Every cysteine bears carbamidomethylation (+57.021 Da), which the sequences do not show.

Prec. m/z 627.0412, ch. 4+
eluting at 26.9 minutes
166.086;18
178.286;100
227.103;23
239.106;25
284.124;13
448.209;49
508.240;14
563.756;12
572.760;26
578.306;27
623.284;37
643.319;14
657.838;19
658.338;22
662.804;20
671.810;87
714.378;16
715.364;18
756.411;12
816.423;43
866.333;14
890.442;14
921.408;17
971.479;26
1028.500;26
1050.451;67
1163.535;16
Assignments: {"578.31": "y5", "715.36": "y6", "508.24": "y9(2+)", "572.76": "y10(2+)", "623.28": "y11(2+)", "671.81": "y12(2+)", "448.21": "y12(3+)", "643.32": "b6", "921.41": "b8", "1050.45": "b9", "1163.54": "b10", "563.76": "y10-H2O(2+)", "662.80": "y12-H2O(2+)"}
What it could be:
- LASAHYYDELPTEGNEHGQAFR (fairly high)
Modifications: none | Molecular formula: C110H157N31O37 | Precursor mass error: +0.0 ppm | Cleavages seen: 9 of 21 | Species: Escherichia coli | Precursor neutral mass: 2504.136 Da | Residues whose order the peaks leave open: L1-Y6, Y7-D8, G14-E16, G18-R22

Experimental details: The sample was obtained from Escherichia coli. Sample details: run type: fraction series; strain: K12; material: affinity pull-down eluate from cell lysate; genotype: SPA-tagged yacL; treatment: anti-FLAG pull-down, bait YacL; extract: sulfo-SDA crosslinked tryptic peptides, peptide size exclusion fraction; fraction: SEC fraction 08. Peptides were produced with trypsin as the protease. Analysis was carried out on Orbitrap Fusion Lumos.